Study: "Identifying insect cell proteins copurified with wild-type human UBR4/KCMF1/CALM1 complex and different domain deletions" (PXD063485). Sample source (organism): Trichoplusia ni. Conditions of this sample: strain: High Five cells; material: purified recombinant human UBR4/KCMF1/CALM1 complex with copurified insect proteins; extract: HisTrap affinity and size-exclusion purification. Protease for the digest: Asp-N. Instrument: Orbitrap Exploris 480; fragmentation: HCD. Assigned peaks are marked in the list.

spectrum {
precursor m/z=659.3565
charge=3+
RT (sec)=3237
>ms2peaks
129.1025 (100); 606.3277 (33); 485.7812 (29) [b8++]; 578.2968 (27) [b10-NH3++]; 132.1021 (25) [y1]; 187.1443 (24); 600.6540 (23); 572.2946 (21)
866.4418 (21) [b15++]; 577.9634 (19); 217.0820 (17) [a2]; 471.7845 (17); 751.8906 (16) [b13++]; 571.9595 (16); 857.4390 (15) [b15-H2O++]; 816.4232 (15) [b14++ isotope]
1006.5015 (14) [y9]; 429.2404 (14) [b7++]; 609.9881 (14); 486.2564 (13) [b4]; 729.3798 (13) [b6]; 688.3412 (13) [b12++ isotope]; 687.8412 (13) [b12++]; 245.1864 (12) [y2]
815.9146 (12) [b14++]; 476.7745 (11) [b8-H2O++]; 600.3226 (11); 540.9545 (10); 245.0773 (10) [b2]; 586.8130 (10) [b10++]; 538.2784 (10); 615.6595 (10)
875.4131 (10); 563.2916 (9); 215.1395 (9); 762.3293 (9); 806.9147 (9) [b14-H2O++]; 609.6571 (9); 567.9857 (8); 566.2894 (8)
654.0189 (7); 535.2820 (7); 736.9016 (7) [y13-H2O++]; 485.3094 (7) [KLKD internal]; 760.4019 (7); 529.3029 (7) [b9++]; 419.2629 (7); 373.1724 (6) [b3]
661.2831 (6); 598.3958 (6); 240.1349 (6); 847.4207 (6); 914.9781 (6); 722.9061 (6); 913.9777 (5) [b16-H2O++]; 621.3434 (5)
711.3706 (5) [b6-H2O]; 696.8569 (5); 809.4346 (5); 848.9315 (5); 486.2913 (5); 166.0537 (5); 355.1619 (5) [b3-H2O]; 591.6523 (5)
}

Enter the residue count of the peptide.
17 amino acid residues.

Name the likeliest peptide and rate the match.
DEKLKDKISDSDKQTIL
Reliability: secure
Next best: none

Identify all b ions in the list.
b2, b3, b4, b6, b7, b8, b9, b10, b12, b13, b14 and b15.